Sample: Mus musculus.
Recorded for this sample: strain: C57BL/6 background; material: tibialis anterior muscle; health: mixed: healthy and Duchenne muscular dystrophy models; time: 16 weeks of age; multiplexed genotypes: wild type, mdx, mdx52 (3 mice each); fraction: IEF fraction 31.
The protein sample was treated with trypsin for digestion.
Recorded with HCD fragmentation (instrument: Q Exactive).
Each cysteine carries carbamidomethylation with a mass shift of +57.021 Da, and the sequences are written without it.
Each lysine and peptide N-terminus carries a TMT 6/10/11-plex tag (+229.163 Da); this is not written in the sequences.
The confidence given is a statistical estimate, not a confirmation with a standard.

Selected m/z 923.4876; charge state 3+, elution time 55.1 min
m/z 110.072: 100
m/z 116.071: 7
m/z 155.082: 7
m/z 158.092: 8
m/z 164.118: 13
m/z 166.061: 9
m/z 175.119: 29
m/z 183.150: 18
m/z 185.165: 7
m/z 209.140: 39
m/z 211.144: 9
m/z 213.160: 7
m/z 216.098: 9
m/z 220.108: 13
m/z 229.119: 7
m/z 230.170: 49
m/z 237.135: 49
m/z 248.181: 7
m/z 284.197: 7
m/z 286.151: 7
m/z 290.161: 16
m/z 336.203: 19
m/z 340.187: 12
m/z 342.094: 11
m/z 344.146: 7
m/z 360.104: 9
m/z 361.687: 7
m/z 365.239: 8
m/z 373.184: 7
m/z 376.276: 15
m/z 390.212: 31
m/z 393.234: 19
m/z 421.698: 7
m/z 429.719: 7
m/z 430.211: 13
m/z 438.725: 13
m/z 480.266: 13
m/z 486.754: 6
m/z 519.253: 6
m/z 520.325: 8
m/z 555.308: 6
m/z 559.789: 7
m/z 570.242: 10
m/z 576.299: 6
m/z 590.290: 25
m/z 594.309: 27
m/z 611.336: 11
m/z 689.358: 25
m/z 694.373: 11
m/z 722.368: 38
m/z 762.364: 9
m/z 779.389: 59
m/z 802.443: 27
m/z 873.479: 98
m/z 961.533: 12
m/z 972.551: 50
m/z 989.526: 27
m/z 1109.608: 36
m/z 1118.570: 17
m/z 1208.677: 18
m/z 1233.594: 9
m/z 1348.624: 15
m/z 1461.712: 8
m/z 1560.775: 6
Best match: YSNQGPLEN[Deamidated]DLVVHVALVAESQR
Estimated probability: 99%
PTMs: deamidation on N9
Chemical formula: C118[13C]4H195N32[15N]O40
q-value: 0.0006
Source protein: Phosphorylase b kinase regulatory subunit beta (Phkb, Q7TSH2)
Location: 475-497
Taxon: Mus musculus
Measured neutral mass: 2767.441 Da
Residues whose order the peaks leave open: P6-L7, S21-Q22
Peak labels:
m/z 110.072: Imm-H
m/z 155.082: int GP
m/z 158.092: y1-NH3
m/z 175.119: y1
m/z 183.150: int PL-CO
m/z 185.165: int LV-CO
m/z 209.140: int VH-CO
m/z 211.144: int PL
m/z 213.160: int LV
m/z 216.098: int SQ
m/z 229.119: int DL
m/z 230.170: tag ion
m/z 237.135: int VH
m/z 284.197: int VAL
m/z 286.151: y2-NH3
m/z 336.203: int VVH
m/z 340.187: int PLE
m/z 342.094: int EN[Deamidated]D-H2O
m/z 344.146: int N[Deamidated]DL
m/z 360.104: int EN[Deamidated]D
m/z 365.239: a1
m/z 373.184: y3-NH3
m/z 390.212: y3
m/z 393.234: b1
m/z 480.266: b2
m/z 519.253: y4
m/z 555.308: y10^2+
m/z 570.242: int PLEN[Deamidated]D
m/z 576.299: b3-H2O
m/z 590.290: y5
m/z 594.309: b3
m/z 689.358: y6
m/z 694.373: a4
m/z 722.368: b4
m/z 762.364: b5-NH3
m/z 779.389: b5
m/z 802.443: y7
m/z 873.479: y8
m/z 961.533: a7
m/z 972.551: y9
m/z 989.526: b7
m/z 1109.608: y10
m/z 1118.570: b8
m/z 1208.677: y11
m/z 1233.594: b9
m/z 1348.624: b10
m/z 1461.712: b11
m/z 1560.775: b12